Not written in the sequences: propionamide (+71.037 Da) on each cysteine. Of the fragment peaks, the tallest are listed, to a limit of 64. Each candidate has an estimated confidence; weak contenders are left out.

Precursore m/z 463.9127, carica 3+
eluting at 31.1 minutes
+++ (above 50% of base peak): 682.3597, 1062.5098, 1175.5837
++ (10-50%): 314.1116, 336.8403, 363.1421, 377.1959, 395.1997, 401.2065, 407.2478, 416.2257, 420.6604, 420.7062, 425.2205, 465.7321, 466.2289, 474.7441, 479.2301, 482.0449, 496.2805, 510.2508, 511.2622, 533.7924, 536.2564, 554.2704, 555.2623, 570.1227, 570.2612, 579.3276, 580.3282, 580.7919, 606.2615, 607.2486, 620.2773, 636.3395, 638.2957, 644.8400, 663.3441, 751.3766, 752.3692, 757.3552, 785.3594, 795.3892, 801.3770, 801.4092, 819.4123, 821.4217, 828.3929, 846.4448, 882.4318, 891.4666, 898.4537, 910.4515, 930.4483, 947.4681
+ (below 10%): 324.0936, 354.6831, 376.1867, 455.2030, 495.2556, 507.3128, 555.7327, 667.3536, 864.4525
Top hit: TLIDQHKEFMK (confident, 99%)
Mods: none
Chemical formula: C62H100N16O18S
Bond coverage: 8 of 10
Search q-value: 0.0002
Order not shown by the fragments: F9-K11
Peak labels: 354.6831 (b(6)(2+)), 395.1997 (int(HKE)), 401.2065 (y(6)-H2O(2+)), 425.2205 (y(3)), 465.7321 (y(7)-NH3(2+)), 474.7441 (b(8)-NH3(2+)), 536.2564 (y(4)-H2O), 554.2704 (y(4)), 644.8400 (y(10)(2+)), 682.3597 (y(5)), 801.4092 (y(6)-H2O), 819.4123 (y(6)), 930.4483 (y(7)-NH3), 947.4681 (y(7)), 1062.5098 (y(8)), 1175.5837 (y(9))

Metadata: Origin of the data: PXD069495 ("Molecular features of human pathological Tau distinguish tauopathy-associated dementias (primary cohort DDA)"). The sample material stems from Homo sapiens. The sample: material: cerebral cortex; clinical group: Alzheimer disease; extract: sarkosyl-insoluble fraction. Proteins were digested with trypsin. The spectra were recorded on timsTOF Pro.